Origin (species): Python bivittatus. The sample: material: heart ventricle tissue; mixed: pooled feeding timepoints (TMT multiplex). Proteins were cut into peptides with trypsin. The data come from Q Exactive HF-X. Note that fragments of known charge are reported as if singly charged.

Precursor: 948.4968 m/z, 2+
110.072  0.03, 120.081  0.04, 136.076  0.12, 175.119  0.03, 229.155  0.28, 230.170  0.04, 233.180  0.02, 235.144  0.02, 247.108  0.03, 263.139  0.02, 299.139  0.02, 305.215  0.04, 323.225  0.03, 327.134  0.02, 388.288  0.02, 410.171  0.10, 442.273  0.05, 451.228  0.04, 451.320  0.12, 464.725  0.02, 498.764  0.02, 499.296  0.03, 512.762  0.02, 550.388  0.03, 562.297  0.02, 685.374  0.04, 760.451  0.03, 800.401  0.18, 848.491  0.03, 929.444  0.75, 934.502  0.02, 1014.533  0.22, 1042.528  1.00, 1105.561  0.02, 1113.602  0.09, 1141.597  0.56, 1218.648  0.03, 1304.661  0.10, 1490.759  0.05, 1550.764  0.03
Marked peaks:
229.155: y2
442.273: b1
499.296: b2
685.374: b3
800.401: b4
929.444: b5
1042.528: b6
1141.597: b7
1304.661: b8
512.762: b6-18^2
562.297: b7-18^2
1550.764: b10-18
1014.533: a6
1113.602: a7
235.144: internal-VY-28
263.139: internal-VY
299.139: internal-YY-28
327.134: internal-YY
110.072: imm H
136.076: imm Y
305.215: intact tag
Candidates:
#1 [+304.2071]-HGWDELVYYTVPL 99%
Mods: a TMTpro tag on the N-terminus
Chemical formula: C85[13C]7H131N17[15N]2O24
Monoisotopic mass: 1894.9790 Da
Precursor neutral mass: 1894.979 Da
Termini: one end was not made by the enzyme
Order taken from the database: Y9-V11, P12-L13